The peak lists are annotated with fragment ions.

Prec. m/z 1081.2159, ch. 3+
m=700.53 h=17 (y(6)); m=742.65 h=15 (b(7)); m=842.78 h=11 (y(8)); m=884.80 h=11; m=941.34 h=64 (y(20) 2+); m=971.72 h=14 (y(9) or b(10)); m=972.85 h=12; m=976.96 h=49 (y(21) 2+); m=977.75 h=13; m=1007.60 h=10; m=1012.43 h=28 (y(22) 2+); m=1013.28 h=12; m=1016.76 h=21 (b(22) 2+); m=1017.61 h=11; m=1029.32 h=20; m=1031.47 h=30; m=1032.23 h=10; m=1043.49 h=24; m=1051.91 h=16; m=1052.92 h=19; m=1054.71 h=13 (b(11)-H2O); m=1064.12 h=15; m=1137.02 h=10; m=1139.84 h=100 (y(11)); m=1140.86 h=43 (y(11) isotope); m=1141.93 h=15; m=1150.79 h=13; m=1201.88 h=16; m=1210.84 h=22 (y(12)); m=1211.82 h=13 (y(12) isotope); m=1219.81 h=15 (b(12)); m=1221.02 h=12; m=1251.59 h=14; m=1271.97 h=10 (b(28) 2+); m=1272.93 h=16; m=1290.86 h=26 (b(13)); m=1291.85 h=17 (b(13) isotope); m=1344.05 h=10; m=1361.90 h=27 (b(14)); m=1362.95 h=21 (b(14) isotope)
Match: LETELGVSAATFAAPVAM[Oxidation]AGGAAPAEAAPVVEEK (high, 90%)
Mods: oxidation on M18
Monoisotopic mass: 3240.6224 Da
Precursor mass error: +1.1 ppm
Intensity explained: 63%
Protein's organism: Selaginella moellendorffii

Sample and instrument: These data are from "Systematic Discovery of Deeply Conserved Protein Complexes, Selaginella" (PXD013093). Sample species: Selaginella moellendorffii. Recorded for this sample: run type: fraction series; material: green tissue; extract: native protein extract, size exclusion chromatography; fraction: SEC fraction 06. The sample was digested using trypsin. The spectra were recorded on Orbitrap Fusion Lumos. The fragment scans are low resolution (about ±0.5 m/z).